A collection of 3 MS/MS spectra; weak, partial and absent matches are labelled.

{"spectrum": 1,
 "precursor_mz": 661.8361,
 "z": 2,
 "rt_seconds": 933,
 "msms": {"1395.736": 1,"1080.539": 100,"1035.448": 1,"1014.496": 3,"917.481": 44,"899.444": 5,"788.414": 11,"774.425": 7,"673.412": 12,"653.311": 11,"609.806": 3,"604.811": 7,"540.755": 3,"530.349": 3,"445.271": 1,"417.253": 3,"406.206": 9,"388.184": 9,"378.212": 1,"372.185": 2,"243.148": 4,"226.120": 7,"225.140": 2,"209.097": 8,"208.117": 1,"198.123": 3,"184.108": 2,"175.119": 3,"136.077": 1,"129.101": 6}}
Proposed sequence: NKYEDE(me)INKR
Match confidence: leaning
Could also be: NKYE(me)DEINKR (doubtful)
Marked peaks (first sequence):
175.119 y1
417.253 y3
530.349 y4
673.412 y5
788.414 y6
917.481 y7
1080.539 y8
604.811 y9^2
243.148 b2
406.206 b3
899.444 y7-H2O
226.120 b2-NH3
378.212 a3
136.077 Imm-Y

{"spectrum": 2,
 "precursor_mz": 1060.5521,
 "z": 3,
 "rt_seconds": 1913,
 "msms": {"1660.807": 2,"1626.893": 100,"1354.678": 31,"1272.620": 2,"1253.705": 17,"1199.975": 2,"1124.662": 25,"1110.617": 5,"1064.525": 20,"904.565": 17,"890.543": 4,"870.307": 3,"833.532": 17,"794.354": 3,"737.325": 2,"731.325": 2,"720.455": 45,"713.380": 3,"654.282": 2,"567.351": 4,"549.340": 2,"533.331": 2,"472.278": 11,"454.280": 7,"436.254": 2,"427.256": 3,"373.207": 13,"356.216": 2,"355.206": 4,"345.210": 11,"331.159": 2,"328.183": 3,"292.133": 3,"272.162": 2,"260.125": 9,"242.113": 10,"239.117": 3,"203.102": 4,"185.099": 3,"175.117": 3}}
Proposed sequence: not identified

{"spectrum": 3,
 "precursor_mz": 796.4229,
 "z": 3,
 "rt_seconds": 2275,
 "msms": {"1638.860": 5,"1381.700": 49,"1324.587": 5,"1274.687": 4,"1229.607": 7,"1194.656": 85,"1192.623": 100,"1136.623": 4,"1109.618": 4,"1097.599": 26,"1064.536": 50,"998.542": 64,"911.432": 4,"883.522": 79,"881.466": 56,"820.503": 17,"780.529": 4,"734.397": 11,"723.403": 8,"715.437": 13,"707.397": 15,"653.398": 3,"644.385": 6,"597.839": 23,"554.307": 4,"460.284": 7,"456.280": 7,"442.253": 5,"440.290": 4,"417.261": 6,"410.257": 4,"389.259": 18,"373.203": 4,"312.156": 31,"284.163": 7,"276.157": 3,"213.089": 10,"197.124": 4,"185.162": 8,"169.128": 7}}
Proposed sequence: KLVDMFFPDVPVDPAALAALEK picked at isotope +1
Match confidence: confident
Backbone bonds with an ion: 11 of 21
Order not shown by the fragments: K1-D4, M5-F6, P8-V10, P14-A15, L17-A18, A19-L20, E21-K22
Marked peaks:
276.157 y2
460.284 y4
644.385 y6
715.437 y7
883.522 y9
998.542 y10
1097.599 y11
1194.656 y12
597.839 y12^2
456.280 b4
734.397 b6
881.466 b7
1192.623 b10
1064.536 y20-NH3^2
213.089 PD internal
312.156 PDV internal

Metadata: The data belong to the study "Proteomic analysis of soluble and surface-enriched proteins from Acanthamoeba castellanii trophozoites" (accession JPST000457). Protease used: trypsin.